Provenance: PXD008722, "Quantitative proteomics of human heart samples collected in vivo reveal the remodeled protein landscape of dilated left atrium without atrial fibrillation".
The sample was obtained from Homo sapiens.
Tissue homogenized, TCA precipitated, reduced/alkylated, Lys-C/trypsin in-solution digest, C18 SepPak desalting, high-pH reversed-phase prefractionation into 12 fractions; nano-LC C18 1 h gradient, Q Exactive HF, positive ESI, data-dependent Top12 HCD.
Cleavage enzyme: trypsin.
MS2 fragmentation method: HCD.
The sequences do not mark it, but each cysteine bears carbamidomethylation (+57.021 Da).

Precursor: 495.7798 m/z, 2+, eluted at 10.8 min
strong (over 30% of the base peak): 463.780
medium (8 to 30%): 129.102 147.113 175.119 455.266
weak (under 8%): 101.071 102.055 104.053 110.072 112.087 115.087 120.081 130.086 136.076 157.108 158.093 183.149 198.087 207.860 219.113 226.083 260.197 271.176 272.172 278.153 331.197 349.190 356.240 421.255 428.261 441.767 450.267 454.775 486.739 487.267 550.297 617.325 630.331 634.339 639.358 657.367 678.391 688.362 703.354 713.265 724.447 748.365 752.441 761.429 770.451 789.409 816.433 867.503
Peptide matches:
* RLNM[+15.9949]ATLR | 0.90
Mods: oxidation on M4
Elemental formula: C40H75N15O12S
Mass error: +1.0 ppm
Intensity explained: 54%
Bonds covered: 2 of 7
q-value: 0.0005
Protein's organism: Homo sapiens
Order not shown by the fragments: R1-T6
Assignments:
y1: 175.119
b6: 703.354
b7: 816.433
y1-H2O: 157.108
y1-NH3: 158.093
y2-NH3: 271.176
y6-CH4SO: 657.367
y7-CH4SO: 770.451
b6-CH4SO: 639.358
b7-CH4SO: 752.441
a3: 356.240
p-CH4SO++: 463.780
p-NH3++: 487.267
imm. M: 104.053
imm. R-NH3: 112.087